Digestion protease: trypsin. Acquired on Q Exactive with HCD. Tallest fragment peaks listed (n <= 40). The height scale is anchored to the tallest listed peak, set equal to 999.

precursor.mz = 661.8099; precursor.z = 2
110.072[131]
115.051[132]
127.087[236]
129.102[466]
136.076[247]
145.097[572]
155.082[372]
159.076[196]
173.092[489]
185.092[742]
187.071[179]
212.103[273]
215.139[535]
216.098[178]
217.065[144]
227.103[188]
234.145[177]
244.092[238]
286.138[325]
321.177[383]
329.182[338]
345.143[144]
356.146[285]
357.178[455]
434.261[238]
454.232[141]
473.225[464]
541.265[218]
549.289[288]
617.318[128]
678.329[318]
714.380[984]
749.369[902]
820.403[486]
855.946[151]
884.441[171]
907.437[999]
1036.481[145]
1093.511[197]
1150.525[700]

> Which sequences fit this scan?
ATGGESAAEDLSSK
Confidence: 0.99

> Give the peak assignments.
int. GG (115.051) | y1-H2O (129.102) | a2 (145.097) | b2-H2O (155.082) | int. TG (159.076) | b2 (173.092) | int. GE (187.071) | b3-H2O (212.103) | int. TGG (216.098) | y2 (234.145) | int. GGE (244.092) | y3 (321.177) | int. TGGE (345.143) | y4 (434.261) | y5 (549.289) | y6 (678.329) | y7 (749.369) | y8 (820.403) | y9 (907.437) | y10 (1036.481) | y12 (1150.525)